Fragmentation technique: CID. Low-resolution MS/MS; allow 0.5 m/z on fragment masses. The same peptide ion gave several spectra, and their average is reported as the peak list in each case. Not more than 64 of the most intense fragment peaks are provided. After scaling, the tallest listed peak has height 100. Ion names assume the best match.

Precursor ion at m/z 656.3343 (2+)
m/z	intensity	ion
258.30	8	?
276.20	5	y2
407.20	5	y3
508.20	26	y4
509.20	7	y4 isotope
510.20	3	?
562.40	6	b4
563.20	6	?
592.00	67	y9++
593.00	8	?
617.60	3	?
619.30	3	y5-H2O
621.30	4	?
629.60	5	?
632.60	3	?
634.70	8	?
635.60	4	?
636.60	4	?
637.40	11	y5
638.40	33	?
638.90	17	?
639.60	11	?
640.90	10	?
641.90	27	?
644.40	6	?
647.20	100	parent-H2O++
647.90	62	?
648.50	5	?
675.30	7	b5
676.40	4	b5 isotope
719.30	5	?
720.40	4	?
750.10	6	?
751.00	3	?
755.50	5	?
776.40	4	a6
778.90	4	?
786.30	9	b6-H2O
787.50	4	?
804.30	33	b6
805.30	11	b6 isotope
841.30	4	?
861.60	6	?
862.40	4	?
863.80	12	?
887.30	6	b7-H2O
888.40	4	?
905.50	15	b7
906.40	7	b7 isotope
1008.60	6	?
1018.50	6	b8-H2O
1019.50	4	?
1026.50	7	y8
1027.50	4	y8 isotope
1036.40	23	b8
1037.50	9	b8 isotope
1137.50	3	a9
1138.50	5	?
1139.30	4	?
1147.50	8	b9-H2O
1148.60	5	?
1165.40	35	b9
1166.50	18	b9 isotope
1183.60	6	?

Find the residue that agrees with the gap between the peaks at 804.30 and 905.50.
Peak-to-peak difference 101.20; matches threonine (T), residue mass 101.05.

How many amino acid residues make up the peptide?
Peptide length = 10 residues.

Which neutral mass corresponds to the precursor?
First m/z − 1.00728, then × 2: 1310.654 Da.

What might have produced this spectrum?
ERLYIETMEK
Certainty: almost certain, 99%

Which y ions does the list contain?
y2, y3, y4, y5, y8 and y9.